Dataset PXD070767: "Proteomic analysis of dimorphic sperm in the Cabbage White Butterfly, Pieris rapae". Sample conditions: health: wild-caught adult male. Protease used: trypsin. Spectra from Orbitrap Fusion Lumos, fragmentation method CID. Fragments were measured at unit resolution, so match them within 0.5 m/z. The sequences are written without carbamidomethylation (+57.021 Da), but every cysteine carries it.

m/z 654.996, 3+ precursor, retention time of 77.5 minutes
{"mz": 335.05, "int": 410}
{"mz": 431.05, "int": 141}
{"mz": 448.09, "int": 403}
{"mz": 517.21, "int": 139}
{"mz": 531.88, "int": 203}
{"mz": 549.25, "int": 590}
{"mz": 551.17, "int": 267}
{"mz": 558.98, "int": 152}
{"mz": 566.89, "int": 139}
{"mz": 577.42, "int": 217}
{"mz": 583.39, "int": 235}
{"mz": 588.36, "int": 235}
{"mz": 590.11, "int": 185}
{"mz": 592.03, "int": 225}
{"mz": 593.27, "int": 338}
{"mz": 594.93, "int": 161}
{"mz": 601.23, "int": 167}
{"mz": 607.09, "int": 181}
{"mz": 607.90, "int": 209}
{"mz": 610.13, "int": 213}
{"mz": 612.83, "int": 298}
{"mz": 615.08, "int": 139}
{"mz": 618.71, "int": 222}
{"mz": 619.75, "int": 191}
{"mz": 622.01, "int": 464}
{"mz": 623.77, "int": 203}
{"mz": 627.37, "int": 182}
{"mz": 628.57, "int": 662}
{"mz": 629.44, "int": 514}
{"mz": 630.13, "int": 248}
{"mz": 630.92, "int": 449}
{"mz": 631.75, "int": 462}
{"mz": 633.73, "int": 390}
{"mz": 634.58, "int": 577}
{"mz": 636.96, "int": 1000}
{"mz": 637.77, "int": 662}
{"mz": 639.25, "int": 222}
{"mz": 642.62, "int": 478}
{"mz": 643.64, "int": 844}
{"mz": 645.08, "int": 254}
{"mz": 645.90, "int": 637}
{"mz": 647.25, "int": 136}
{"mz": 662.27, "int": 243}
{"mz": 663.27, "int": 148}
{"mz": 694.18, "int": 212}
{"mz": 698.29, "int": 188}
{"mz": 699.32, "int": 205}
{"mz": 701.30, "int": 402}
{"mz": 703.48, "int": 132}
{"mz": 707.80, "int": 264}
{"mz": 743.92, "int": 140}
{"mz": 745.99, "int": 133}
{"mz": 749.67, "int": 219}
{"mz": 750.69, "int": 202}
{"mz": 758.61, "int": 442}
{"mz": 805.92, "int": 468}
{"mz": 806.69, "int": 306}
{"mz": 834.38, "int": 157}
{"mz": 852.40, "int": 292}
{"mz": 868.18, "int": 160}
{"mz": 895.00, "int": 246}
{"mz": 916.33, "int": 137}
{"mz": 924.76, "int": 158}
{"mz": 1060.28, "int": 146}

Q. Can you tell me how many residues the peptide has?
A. Number of residues: 17.

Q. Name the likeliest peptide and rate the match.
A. LQDCLASLQSNALTICR
Confidence: high

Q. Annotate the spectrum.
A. 335.05 -> y2, 448.09 -> y3, 549.25 -> y4, 662.27 -> y5, 531.88 -> y9++, 588.36 -> y10++, 631.75 -> y11++, 517.21 -> b4, 630.13 -> b5, 701.30 -> b6, 558.98 -> b10++, 707.80 -> b13++, 758.61 -> b14++, 895.00 -> b16++, 805.92 -> b15-H2O++

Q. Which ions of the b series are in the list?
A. b4, b5, b6, b10, b13, b14 and b16.

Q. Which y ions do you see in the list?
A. y2, y3, y4, y5, y9, y10 and y11.

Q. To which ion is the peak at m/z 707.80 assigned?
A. m/z 707.80 is due to b13++, that is, the first 13 residues (LQDCLASLQSNAL), charge 2+.